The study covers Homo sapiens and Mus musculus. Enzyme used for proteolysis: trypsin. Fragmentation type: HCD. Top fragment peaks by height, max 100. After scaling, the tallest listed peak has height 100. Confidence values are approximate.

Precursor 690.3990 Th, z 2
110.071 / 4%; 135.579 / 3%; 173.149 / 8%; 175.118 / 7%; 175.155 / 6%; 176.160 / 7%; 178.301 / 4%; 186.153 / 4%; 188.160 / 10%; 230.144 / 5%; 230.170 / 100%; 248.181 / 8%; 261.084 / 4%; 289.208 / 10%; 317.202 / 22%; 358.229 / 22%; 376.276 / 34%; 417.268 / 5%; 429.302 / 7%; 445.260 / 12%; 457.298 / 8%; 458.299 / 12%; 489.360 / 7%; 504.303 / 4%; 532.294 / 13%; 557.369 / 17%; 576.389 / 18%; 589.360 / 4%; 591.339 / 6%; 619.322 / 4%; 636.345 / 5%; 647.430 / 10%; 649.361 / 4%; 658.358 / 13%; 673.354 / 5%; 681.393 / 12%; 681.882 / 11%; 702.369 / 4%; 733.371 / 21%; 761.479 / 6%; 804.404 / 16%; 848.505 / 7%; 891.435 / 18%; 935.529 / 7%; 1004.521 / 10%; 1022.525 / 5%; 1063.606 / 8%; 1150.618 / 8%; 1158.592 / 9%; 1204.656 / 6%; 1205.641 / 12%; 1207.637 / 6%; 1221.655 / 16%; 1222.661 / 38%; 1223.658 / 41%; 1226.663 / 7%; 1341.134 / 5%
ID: [TMT6plex]-SQSSNASLK[TMT6plex], 99%
Modifications: a TMT 6/10/11-plex tag on the N-terminus and a TMT 6/10/11-plex tag on K9
Calculated mass: 1378.7822 Da
Precursor error: +0.9 ppm
Backbone bonds with an ion: 8 of 8
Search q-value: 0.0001
Measured neutral mass: 1378.783 Da
Peak identities:
mz,ion
230.170,whole tag
289.208,a1
317.202,b1
376.276,y1
417.268,a2
445.260,b2
489.360,y2
504.303,a3
532.294,b3
576.389,y3
619.322,b4
647.430,y4
681.393,parent-H2O^2
681.882,parent-NH3^2
733.371,b5
761.479,y5
804.404,b6
848.505,y6
891.435,b7
935.529,y7
1004.521,b8
1063.606,y8